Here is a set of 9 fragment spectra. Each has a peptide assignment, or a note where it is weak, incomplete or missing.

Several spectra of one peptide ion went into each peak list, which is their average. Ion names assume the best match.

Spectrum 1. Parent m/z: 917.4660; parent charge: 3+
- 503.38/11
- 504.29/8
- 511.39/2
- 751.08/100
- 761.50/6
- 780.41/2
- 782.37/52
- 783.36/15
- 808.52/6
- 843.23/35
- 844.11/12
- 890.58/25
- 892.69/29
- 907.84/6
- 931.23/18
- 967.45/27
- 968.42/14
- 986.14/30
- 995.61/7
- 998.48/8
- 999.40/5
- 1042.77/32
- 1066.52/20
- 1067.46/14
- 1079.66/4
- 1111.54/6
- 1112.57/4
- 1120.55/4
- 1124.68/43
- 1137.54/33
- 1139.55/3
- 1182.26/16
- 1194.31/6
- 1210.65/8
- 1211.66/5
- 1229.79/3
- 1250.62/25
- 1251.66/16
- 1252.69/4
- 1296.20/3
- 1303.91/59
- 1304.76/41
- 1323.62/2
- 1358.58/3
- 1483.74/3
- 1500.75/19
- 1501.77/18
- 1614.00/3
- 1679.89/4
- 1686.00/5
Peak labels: 503.38 is y3 | 504.29 is b5 | 751.08 is y13^2 | 761.50 is y5 | 782.37 is b7 | 783.36 is b7 M+1 | 843.23 is y15^2 | 890.58 is y6 | 892.69 is y16^2 | 931.23 is b19^2 | 967.45 is b9 | 968.42 is b9 M+1 | 995.61 is b20^2 | 1042.77 is y19^2 | 1066.52 is b10 | 1067.46 is b10 M+1 | 1120.55 is b11-17 | 1137.54 is b11 | 1194.31 is y22-18^2 | 1250.62 is b12 | 1251.66 is b12 M+1 | 1483.74 is y13-17 | 1500.75 is y13 | 1501.77 is y13 M+1 | 1614.00 is y14
Leading candidate: [+144.1021]-GGSTGYDNAVALPAGGRGDEEELVK[+144.1021] (probable, 90%)
Share of listed intensity explained: 66%
Protein: Oxygen-evolving enhancer protein 1-1, chloroplastic (PSBO1, P23321)
Protein positions: 248-272
Stretches of unproven order: G1-G5, N8-A9, P13-D19, L23-K25

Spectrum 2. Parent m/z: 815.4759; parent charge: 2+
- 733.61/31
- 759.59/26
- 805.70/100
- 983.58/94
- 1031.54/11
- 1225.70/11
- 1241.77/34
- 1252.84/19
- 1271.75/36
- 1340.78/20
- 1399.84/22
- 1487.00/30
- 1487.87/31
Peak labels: 1271.75 is b11
Leading candidate: [+144.1021]-SFGVLIPDQGIALR (uncertain, 60%)

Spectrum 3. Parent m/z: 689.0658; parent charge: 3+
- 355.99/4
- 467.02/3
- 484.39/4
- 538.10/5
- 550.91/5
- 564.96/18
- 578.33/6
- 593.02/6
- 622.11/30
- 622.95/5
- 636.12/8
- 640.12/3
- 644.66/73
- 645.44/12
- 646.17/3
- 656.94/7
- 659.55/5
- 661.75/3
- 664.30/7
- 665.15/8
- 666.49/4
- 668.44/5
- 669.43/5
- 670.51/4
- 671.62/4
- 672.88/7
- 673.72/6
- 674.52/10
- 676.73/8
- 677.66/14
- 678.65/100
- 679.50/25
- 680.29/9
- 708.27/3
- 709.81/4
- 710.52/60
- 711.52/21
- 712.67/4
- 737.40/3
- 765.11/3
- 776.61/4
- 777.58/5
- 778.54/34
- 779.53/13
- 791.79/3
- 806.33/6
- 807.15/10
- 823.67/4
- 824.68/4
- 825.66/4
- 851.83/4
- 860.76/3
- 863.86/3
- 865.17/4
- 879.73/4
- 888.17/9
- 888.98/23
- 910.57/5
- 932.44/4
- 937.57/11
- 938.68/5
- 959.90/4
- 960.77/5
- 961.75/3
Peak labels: 484.39 is y4 | 564.96 is b9^2 | 622.11 is b10^2 | 644.66 is y12^2 | 678.65 is b11^2 | 710.52 is y6 | 711.52 is y6 M+1 | 778.54 is b5 | 779.53 is b5 M+1 | 823.67 is y7 | 937.57 is y8 | 938.68 is y8 M+1
Leading candidate: [+144.1021]-HHLFVPGPVNIPEPVIR (probable, 90%)
Share of listed intensity explained: 54%
Protein: Serine--glyoxylate aminotransferase (AGT1, Q56YA5)
Protein positions: 10-26
Stretches of unproven order: H1-V5, P6-V9, P12-E13, P14-R17

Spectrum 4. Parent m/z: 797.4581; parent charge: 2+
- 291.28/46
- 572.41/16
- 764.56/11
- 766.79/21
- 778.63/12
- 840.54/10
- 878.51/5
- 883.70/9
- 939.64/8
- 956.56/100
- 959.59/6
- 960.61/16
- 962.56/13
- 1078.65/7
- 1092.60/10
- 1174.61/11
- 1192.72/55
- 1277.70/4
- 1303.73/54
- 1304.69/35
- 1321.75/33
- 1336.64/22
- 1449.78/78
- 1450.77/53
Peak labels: 291.28 is y1 | 840.54 is b6-17 | 939.64 is b7-17 | 956.56 is b7 | 960.61 is y7-18 | 1174.61 is y9-18 | 1192.72 is y9 | 1303.73 is b10 | 1304.69 is b10 M+1
Leading candidate: [+144.1021]-EQLTQLVEFAK[+144.1021] (probable, 90%)
Share of listed intensity explained: 53%
Protein: LL-diaminopimelate aminotransferase, chloroplastic (DAP, Q93ZN9)
Protein positions: 253-263
Stretches of unproven order: E1-Q2, L3-V7, E8-A10

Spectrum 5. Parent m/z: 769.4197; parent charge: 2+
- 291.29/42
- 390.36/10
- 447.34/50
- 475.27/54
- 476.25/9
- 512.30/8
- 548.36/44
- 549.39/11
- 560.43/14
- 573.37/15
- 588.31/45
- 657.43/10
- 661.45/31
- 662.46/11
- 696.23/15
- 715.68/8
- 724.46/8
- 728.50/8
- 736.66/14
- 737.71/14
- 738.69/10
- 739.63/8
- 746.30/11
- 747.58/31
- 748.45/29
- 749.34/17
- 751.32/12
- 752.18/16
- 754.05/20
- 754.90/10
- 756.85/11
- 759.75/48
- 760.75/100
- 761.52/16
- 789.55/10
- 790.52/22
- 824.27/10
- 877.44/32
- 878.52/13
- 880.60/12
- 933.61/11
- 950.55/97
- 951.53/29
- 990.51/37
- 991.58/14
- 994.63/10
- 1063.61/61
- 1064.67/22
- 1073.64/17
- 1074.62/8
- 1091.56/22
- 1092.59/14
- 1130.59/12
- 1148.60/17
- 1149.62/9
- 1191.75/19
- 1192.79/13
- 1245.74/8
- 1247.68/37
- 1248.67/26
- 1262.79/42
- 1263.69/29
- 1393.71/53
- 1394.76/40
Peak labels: 291.29 is y1 | 390.36 is y2 | 447.34 is y3 | 475.27 is b3 | 476.25 is b3 M+1 | 548.36 is y4 | 549.39 is y4 M+1 | 560.43 is a4 | 588.31 is b4 | 661.45 is y5 | 662.46 is y5 M+1 | 760.75 is prec-18^2 | 790.52 is y6 | 877.44 is b6 | 878.52 is b6 M+1 | 950.55 is y7 | 951.53 is y7 M+1 | 990.51 is b7 | 991.58 is b7 M+1 | 1063.61 is y8 | 1064.67 is y8 M+1 | 1073.64 is b8-18 | 1074.62 is b8-18 M+1 | 1091.56 is b8 | 1092.59 is b8 M+1 | 1130.59 is b9-18 | 1148.60 is b9 | 1149.62 is b9 M+1 | 1191.75 is y9 | 1192.79 is y9 M+1 | 1245.74 is y10-17 | 1247.68 is b10 | 1248.67 is b10 M+1 | 1262.79 is y10 | 1263.69 is y10 M+1
Leading candidate: [+144.1021]-MAQLC[+57.0215]ELTGVK[+144.1021] (secure, 99%)
Share of listed intensity explained: 68%
Stretches of unproven order: none

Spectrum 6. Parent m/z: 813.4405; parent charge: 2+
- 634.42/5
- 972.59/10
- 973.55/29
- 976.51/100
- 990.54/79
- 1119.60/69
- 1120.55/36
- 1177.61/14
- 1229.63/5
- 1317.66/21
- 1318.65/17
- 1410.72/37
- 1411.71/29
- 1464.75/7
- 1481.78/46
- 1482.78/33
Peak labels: 972.59 is y8-18 | 973.55 is y8-17 | 976.51 is b7 | 990.54 is y8 | 1119.60 is y9 | 1120.55 is y9 M+1 | 1177.61 is b9 | 1229.63 is y10-18 | 1317.66 is b11-18 | 1410.72 is y11 | 1411.71 is y11 M+1
Leading candidate: [+144.1021]-AYQEQVLSNSAK[+144.1021] (probable, 90%)
Share of listed intensity explained: 80%
Protein: Serine hydroxymethyltransferase 1, mitochondrial (SHM1, Q9SZJ5)
Protein positions: 354-365
Stretches of unproven order: Y2-Q3, Q5-L7, S8-N9, S10-K12

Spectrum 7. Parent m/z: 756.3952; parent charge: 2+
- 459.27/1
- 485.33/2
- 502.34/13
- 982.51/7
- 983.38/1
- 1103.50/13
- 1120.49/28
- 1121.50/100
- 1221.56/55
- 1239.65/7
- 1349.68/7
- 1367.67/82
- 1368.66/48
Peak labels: 502.34 is b3-18 or y3-18 | 1103.50 is b8-17 or y8-18 | 1120.49 is b8 | 1121.50 is y8 | 1221.56 is b9
Leading candidate: [+144.1021]-FVEVDEEQTK[+144.1021] (probable, 90%)
Share of listed intensity explained: 57%
Protein: Small ribosomal subunit protein bS1c (RPS1, Q93VC7)
Protein positions: 236-245
Stretches of unproven order: F1-V2, E3-Q8

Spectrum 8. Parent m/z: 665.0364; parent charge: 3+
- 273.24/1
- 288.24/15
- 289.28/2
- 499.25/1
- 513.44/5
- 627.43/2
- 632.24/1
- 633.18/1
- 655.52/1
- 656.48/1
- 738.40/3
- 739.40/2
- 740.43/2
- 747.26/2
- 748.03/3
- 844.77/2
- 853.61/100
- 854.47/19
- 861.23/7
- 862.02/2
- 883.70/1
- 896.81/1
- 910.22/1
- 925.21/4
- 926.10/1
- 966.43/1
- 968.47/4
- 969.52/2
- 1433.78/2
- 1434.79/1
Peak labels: 273.24 is b2 | 288.24 is y2 | 513.44 is y9^2 | 656.48 is y5 | 738.40 is b13-18^2 | 740.43 is b6 | 748.03 is y13^2 | 844.77 is b15-18^2 | 853.61 is b15^2 or b7 | 861.23 is y15^2 | 968.47 is b8 | 969.52 is b8 M+1
Leading candidate: [+144.1021]-GAPEQILDLANARPDLR (secure, 99%)
Share of listed intensity explained: 76%
Protein: ATPase 1, plasma membrane-type (AHA1, P20649)
Protein positions: 424-440
Stretches of unproven order: G1-A2, P3-E4, Q5-I6, L7-D8, L9-A12, R13-D15, L16-R17

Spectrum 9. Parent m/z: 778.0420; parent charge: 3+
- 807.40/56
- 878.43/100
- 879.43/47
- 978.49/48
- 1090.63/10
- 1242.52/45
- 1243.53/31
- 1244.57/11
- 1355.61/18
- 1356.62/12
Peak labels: 807.40 is y7 | 878.43 is y8 | 879.43 is y8 M+1 | 1090.63 is y10 | 1242.52 is b9 | 1243.53 is b9 M+1 | 1355.61 is b10 | 1356.62 is b10 M+1
Leading candidate: [+144.1021]-FGQEEETYNIVAAHGYFGR (uncertain, 60%)

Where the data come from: The sample was prepared from Arabidopsis thaliana. Fragmentation = CID. The fragment scans are low resolution (about ±0.5 m/z).